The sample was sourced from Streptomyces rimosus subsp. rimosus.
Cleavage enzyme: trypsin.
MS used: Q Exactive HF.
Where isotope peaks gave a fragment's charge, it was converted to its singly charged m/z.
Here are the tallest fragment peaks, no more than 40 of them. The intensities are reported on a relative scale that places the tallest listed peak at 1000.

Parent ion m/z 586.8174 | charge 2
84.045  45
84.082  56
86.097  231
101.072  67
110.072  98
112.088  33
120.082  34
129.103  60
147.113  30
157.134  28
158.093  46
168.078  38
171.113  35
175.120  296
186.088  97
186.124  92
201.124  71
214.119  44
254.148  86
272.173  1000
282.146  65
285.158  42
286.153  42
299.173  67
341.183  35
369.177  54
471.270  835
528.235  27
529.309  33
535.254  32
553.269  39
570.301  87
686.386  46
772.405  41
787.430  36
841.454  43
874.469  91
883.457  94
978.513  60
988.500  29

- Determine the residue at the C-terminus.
  R, that is, arginine.

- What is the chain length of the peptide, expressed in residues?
  The peptide is 11 residues long.

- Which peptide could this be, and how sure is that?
  QGISTTVVDPR
ID confidence: 99%
Competing matches: nothing close

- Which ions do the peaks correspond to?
  175.120: y_1 | 272.173: y_2 | 686.386: y_6 | 787.430: y_7 | 874.469: y_8 | 186.088: b_2 | 299.173: b_3 | 168.078: b_2-H2O | 282.146: b_3-NH3 | 369.177: b_4-NH3 | 883.457: b_9-H2O | 101.072: a_1 | 158.093: a_2 | 171.113: internal GI | 201.124: internal IS | 84.045: imm Q-NH3 | 86.097: imm L/I | 112.088: imm R-NH3

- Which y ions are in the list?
  y1, y2, y6, y7 and y8.

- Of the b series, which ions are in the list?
  b2 and b3.

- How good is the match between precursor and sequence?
  The theoretical value, m/z 586.8171, yields a relative error of +0.5 ppm.